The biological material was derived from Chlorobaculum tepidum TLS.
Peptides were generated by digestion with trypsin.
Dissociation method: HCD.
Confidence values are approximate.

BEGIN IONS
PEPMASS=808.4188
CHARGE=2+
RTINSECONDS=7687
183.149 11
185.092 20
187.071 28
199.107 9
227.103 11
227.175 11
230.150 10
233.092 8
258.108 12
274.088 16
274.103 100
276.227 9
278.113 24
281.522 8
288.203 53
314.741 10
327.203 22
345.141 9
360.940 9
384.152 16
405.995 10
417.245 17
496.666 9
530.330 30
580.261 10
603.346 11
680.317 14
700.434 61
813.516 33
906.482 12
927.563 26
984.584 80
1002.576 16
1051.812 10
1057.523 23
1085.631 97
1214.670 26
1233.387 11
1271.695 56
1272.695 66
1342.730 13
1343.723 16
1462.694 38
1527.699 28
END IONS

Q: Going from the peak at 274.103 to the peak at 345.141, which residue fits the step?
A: The spacing comes out at 71.038. That corresponds to alanine (A), residue mass 71.037.

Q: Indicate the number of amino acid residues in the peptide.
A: Length: 16 residues.

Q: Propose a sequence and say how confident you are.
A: SADAGETGNLGILELR
Chance of being right: 99%
Close rivals: none

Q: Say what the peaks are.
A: b(3) at 274.10, y(10) at 1085.63, y(9) at 984.58, y(12) 13C at 1272.70, y(6) at 700.43, y(12) at 1271.70, y(2) at 288.20, y(7) at 813.52, y(4) at 530.33, int. AD at 187.07, y(8) at 927.56, y(11) at 1214.67, y(3) at 417.25, y(13) 13C at 1343.72, b(5)-H2O at 384.15, y(13) at 1342.73, int. ADA at 258.11, int. IL at 227.18, b(4) at 345.14

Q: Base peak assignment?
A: Ion b(3) is the peak at m/z 274.103: the first 3 residues (SAD), charge 1+.

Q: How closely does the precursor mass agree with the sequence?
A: The computed m/z is 808.4179; the error is therefore +1.1 ppm.

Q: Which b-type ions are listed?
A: b3 and b4.